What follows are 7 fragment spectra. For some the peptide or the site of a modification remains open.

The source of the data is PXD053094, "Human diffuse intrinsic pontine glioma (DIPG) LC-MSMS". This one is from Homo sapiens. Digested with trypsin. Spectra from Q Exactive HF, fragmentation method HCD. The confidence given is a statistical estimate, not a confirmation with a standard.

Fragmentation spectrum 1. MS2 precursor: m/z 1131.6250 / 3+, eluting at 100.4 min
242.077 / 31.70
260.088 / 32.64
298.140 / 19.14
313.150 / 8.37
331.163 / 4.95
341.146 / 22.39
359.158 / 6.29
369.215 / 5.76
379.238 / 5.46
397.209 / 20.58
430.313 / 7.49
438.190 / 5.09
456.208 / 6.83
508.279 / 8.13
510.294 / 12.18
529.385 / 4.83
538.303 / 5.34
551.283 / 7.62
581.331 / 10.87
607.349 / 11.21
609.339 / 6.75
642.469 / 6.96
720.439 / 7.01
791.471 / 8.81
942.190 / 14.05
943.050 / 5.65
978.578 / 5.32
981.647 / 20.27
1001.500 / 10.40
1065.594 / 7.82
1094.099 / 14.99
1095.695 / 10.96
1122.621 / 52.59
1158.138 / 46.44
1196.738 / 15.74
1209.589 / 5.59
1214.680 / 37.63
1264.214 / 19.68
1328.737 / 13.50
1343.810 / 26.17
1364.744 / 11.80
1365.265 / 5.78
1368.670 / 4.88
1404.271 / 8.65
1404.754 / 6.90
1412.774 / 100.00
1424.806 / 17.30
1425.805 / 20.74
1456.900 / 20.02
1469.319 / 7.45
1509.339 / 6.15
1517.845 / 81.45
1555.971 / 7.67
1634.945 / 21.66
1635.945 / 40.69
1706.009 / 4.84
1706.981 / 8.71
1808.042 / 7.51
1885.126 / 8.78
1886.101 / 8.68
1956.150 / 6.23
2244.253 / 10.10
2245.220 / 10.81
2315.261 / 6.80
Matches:
- DGSVPLPAEVLAGGC[+71.0371]AGGSQVIFTNPLEIVK[+14.0157]IR, 75%
- DGSVPLPAEVLAGGC[+71.0371]AGGSQVIFTNPLEIVKIR[+14.0157], 10%
The site of the modification is ambiguous.
Organism: Homo sapiens
Identified fragments, taking the likeliest candidate:
242.08 b3-H2O
260.09 b3
298.14 int PAE
313.15 int TNP
331.16 a4
341.15 b4-H2O
359.16 b4
379.24 int PLPA
397.21 int PAEV
430.31 y3
456.21 b5
508.28 int PLPAE
510.29 int PAEVL
529.39 y4
551.28 b6-H2O
581.33 int PAEVLA
607.35 int PLPAEV
642.47 y5
720.44 y12-NH3^2
943.05 y17^2
978.58 y18^2
981.65 y8
1065.59 y19^2
1094.10 y20^2
1095.70 y9
1122.62 y21^2
1158.14 y22^2
1196.74 y10
1214.68 y23^2
1264.21 y24^2
1328.74 y25^2
1343.81 y11
1404.27 y27-NH3^2
1412.77 y27^2
1456.90 y12
1469.32 y28^2
1509.34 y29-NH3^2
1517.85 y29^2
1555.97 y13
1885.13 y17
1956.15 y18
2244.25 y21
2315.26 y22

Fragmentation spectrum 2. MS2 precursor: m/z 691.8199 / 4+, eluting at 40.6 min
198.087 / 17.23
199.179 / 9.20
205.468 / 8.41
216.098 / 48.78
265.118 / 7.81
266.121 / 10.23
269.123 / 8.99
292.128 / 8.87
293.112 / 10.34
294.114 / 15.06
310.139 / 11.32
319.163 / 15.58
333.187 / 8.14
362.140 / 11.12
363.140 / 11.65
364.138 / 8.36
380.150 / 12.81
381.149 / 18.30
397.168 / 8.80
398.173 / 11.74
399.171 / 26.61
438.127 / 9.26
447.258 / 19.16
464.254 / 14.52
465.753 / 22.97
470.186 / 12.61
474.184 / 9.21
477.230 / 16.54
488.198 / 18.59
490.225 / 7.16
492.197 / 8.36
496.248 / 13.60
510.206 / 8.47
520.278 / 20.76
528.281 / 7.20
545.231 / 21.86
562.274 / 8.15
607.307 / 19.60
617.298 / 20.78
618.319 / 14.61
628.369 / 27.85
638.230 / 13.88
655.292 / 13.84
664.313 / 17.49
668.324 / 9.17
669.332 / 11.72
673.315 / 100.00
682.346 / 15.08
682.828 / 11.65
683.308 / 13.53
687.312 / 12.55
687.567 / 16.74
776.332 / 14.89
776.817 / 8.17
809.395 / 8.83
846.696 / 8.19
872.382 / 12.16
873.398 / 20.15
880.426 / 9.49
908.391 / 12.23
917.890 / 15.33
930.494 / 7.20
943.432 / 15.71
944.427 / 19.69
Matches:
- ILEQEEEEEQAGKPGEPSKKEEGR and a calcium ion in place of two protons (+37.947 Da), position not fixed by the fragments, 40%
Identified fragments:
199.18 a2
465.75 y8^2
490.23 y4
607.31 y11^2
618.32 y5
687.31 p-H2O^4
687.57 p-NH3^4
776.33 b13^2
846.70 y22^3
917.89 b16^2
930.49 y8

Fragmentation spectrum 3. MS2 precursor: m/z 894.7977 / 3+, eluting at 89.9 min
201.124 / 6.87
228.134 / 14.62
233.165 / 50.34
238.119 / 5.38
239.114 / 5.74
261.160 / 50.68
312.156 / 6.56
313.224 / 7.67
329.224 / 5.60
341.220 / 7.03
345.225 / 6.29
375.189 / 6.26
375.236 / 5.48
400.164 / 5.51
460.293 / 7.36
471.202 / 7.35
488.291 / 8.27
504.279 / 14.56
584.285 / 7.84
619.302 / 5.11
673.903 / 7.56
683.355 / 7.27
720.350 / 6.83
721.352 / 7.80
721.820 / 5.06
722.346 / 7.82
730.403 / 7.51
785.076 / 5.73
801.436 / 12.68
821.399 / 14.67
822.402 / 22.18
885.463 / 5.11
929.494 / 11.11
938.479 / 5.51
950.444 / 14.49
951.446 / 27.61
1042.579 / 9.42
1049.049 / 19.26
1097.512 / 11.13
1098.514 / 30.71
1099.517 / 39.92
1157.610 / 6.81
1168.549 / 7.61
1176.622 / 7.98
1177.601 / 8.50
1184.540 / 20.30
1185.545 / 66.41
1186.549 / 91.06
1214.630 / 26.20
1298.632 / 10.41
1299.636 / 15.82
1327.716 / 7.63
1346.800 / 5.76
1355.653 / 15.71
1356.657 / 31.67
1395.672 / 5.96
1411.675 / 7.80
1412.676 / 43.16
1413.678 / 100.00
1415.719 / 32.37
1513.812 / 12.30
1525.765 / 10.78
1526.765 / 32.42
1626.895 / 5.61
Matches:
- VTEPSAPC[+71.0371]QALVSIGDLQATFHGIR as its M+1 isotope, 90%
Intensity explained: 13%
Organism: Homo sapiens
Identified fragments:
201.12 b2
312.16 b3-H2O
345.23 y3
730.40 y6
801.44 y7
929.49 y8
1042.58 y9
1049.05 y19^2
1157.61 y10
1176.62 y22^2
1214.63 y11
1327.72 y12
1513.81 y14
1626.90 y15

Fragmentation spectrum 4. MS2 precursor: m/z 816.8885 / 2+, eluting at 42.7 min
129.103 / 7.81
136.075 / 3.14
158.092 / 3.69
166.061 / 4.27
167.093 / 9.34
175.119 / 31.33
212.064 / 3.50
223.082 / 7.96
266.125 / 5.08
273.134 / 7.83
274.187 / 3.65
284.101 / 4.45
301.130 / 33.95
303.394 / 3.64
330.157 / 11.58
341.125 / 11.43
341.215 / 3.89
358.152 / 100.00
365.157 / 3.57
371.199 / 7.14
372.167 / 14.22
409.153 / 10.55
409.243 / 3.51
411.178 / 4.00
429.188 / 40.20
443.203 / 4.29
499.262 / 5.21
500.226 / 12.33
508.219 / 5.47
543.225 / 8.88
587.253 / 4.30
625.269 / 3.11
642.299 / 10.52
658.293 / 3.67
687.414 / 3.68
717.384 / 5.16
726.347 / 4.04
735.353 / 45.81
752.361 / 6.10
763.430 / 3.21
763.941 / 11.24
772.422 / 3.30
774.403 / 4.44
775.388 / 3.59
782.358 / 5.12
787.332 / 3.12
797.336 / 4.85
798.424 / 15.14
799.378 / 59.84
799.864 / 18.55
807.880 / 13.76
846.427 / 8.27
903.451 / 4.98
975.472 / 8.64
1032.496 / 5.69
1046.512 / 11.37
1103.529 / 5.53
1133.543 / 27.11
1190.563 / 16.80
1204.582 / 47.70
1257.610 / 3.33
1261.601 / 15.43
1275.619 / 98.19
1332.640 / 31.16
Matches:
- [+57.0215]-YHAASAEEQATIER, 65%
Identified fragments:
136.08 Y immonium
158.09 y1-NH3
175.12 y1
330.16 a2
358.15 b2
411.18 b3-H2O
429.19 b3
500.23 b4
587.25 b5
658.29 b6
717.38 y6
787.33 b7
807.88 p-H2O^2
846.43 y7
975.47 y8
1046.51 y9
1133.54 y10
1204.58 y11
1257.61 y12-H2O
1275.62 y12

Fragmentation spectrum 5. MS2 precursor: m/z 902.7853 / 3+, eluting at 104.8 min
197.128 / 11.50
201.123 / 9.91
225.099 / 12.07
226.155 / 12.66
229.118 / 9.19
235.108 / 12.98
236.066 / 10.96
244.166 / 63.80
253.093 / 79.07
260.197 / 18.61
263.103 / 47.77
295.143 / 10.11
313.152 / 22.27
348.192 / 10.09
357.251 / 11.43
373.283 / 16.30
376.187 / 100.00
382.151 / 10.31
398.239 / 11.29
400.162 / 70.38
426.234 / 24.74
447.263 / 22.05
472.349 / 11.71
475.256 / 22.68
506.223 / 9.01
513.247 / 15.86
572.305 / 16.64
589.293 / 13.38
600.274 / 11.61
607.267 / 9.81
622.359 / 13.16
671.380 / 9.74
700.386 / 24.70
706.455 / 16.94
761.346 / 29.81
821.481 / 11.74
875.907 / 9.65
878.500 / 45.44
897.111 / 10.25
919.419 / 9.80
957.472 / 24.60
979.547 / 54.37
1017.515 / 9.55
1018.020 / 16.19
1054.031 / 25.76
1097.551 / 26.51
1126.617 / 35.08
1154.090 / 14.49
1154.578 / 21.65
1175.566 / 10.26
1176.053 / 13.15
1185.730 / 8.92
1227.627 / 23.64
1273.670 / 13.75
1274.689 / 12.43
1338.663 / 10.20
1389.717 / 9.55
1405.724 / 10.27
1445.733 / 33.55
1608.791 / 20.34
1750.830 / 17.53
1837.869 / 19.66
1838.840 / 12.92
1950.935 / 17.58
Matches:
- DHFISPSAFGEILYNNFLFDIPK plus a sodium ion in place of a proton (+21.982 Da), site not determined, 40%
Identified fragments:
225.10 a2
226.16 y2-H2O
244.17 y2
253.09 b2
348.19 int FIS
357.25 y3
376.19 int LFD
382.15 b3-H2O
400.16 b3
513.25 b4
600.27 b5
897.11 p-NH3^3
1054.03 y18^2
1097.55 y19^2
1154.09 y20^2
1227.63 y21^2

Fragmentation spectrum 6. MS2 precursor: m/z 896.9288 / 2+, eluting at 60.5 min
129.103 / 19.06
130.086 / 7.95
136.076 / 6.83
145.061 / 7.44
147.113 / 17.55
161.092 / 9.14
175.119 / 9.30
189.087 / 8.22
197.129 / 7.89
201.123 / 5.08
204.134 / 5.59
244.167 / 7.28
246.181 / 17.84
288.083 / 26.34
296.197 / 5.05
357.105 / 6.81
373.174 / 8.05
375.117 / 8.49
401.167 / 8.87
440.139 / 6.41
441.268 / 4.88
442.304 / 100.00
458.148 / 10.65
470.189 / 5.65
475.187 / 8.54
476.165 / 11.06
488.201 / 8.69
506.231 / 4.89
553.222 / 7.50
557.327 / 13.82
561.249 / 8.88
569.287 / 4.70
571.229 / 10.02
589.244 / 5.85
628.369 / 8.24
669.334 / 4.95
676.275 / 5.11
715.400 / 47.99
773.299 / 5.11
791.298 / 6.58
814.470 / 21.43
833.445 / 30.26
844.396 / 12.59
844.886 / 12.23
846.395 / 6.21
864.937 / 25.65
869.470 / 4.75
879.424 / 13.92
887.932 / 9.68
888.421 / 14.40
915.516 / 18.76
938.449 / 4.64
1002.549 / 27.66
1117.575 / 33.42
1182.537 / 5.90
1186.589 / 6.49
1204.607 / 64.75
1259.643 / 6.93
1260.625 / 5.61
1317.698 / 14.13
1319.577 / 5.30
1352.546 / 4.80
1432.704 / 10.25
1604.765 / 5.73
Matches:
- TSN[+0.9840]GDLSDSTVSADPVVK, 98%
Intensity explained: 73%
Organism: Homo sapiens
Identified fragments:
129.10 y1-H2O
130.09 y1-NH3
147.11 y1
161.09 a2
189.09 b2
197.13 int PV
201.12 int LS
246.18 y2
288.08 int N[+0.9840]GD
296.20 int PVV
373.17 int GDLS
375.12 int SN[+0.9840]GD
401.17 int N[+0.9840]GDL
442.30 y4
458.15 b5-H2O
476.17 b5
557.33 y5
561.25 a6
571.23 b6-H2O
589.24 b6
628.37 y6
676.28 b7
715.40 y7
773.30 b8-H2O
791.30 b8
814.47 y8
846.40 y17^2
887.93 p-H2O^2
888.42 p-NH3^2
915.52 y9
1002.55 y10
1117.58 y11
1186.59 y12-H2O
1204.61 y12
1317.70 y13
1432.70 y14
1604.77 y16

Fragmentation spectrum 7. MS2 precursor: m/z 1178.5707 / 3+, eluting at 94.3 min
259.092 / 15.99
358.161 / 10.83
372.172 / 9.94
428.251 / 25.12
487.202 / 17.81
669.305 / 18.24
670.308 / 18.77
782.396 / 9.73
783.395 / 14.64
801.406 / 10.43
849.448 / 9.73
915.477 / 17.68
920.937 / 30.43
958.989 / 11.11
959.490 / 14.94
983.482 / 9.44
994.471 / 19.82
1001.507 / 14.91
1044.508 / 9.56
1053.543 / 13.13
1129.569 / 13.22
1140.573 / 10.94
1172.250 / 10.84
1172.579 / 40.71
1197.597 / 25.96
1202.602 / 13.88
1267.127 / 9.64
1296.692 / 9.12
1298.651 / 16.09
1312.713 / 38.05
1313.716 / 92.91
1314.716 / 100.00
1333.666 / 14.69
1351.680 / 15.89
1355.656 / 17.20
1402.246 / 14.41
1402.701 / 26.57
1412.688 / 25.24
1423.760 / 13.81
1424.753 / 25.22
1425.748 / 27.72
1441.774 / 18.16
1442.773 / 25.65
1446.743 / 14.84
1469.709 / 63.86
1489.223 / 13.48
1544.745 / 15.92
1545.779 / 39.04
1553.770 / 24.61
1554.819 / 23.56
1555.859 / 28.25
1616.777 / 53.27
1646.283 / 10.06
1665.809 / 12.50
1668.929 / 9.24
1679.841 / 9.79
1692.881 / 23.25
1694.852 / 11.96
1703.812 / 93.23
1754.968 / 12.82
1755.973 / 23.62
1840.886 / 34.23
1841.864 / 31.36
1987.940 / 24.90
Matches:
- KLADQC[+71.0371]TGLQGFLVFHSFGGGTGSGFTSLLMER as its M+1 isotope, 90%
Intensity explained: 46%
Identified fragments:
428.25 b4
849.45 y7
915.48 b16^2
920.94 y18^2
958.99 b17^2
959.49 b17^2 M+1
994.47 y19^2
1001.51 b9
1053.54 y9
1129.57 b10
1140.57 y10
1172.25 p-H2O^3
1172.58 p-NH3^3
1197.60 y11
1202.60 y23^2
1298.65 y12
1333.67 b12
1351.68 y26^2
1355.66 y13
1412.69 y14
1446.74 b13
1469.71 y15
1489.22 y28^2
1544.75 y29-NH3^2
1616.78 y16
1646.28 y31^2
1692.88 b15
1703.81 y17
1987.94 y19